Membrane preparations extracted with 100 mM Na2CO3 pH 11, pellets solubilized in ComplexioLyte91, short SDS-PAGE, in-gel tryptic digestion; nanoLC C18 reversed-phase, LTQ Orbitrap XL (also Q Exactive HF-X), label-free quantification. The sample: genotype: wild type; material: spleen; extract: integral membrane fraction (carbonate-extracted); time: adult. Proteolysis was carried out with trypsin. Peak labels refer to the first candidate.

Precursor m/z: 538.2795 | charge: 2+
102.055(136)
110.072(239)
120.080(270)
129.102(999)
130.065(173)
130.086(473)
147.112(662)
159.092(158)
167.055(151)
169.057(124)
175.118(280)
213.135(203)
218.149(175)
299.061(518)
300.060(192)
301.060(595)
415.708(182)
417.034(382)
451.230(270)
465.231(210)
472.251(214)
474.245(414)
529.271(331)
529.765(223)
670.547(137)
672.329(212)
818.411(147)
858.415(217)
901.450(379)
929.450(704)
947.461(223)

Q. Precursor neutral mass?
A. The neutral mass is 1074.544 Da, from (m/z − 1.00728) × 2.

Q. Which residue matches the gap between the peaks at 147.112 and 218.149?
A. Taking the difference yields 71.037, in agreement with alanine (A), residue mass 71.037.

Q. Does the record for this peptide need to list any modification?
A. None to report.

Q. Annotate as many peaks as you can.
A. 102.06 Imm-E | 129.10 y1-H2O | 130.09 y1-NH3 | 147.11 y1 | 159.09 Imm-W | 218.15 y2 | 465.23 b7++ | 529.27 p-H2O++ | 529.77 p-NH3++ | 672.33 b5 | 818.41 y6 | 858.42 b6 | 901.45 a7 | 929.45 b7 | 947.46 y7

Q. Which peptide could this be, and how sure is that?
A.
#1 KEREEWAK [99%]

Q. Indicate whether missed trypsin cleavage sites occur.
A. Yes: after K1 and R3 (2 in all).

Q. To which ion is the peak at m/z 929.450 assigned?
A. mz=929.450; ion=b7; description=the first 7 residues (KEREEWA), charge 1+